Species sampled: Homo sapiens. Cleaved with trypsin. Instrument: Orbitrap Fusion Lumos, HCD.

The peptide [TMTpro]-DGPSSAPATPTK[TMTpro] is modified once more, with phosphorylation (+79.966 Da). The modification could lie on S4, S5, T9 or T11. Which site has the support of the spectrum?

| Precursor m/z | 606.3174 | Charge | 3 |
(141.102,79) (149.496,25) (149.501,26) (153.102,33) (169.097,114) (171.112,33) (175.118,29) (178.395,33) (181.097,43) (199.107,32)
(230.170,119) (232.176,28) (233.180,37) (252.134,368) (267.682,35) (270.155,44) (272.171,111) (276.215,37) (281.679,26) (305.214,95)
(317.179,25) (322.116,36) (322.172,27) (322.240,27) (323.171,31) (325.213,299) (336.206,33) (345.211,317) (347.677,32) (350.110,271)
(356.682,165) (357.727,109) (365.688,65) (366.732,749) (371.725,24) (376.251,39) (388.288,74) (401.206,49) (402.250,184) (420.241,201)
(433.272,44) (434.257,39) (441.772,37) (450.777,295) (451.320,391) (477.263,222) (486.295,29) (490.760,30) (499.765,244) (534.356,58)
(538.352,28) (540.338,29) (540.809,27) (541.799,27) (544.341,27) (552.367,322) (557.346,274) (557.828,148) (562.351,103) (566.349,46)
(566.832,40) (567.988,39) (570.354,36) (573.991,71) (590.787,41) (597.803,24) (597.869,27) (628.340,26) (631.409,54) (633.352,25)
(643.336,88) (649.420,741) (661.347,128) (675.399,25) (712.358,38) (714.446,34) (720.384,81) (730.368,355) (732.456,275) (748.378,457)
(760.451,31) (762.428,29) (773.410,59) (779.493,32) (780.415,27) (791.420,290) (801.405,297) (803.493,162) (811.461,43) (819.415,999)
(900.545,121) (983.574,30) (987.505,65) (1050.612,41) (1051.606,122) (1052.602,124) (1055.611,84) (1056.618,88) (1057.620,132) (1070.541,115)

Take y3(2+) at 325.213, y2 at 552.367 and y3 at 649.420: this evidence fits T9 and not T11. Compatible with y6(2+) at 499.765, b5 at 748.378 and b6 at 819.415: T9. Not compatible: S5. y6(2+) at 499.765, b5 at 748.378 and b6 at 819.415 can be matched with the modification on T9, but not with it on S4. site: T9 | peptide: [TMTpro]-DGPSSAPAT[Phospho]PTK[TMTpro].

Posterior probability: 99%
What each peak is: internal AP-CO at 141.102, internal AP at 169.097, internal PT-CO at 171.112, internal PT-H2O at 181.097, internal PT at 199.107, y2-H2O(2+) at 267.682, tag ion at 305.214, y3(2+) at 325.213, internal PAT[Phospho] at 350.110, y4-H3PO4(2+) at 366.732, y5-H3PO4(2+) at 402.250, b1 at 420.241, y6-H3PO4(2+) at 450.777, y1 at 451.320, b2 at 477.263, y7-H3PO4(2+) at 486.295, y6-H2O(2+) at 490.760, y6(2+) at 499.765, y2-H2O at 534.356, y2 at 552.367, y3-H2O at 631.409, a4 at 633.352, b4-H2O at 643.336, y3 at 649.420, b4 at 661.347, a5 at 720.384, b5-H2O at 730.368, y4-H3PO4 at 732.456, b5 at 748.378, a6 at 791.420, b6-H2O at 801.405, y5-H3PO4 at 803.493, b6 at 819.415, y6-H3PO4 at 900.545, b8 at 987.505, b9-H3PO4 at 1070.541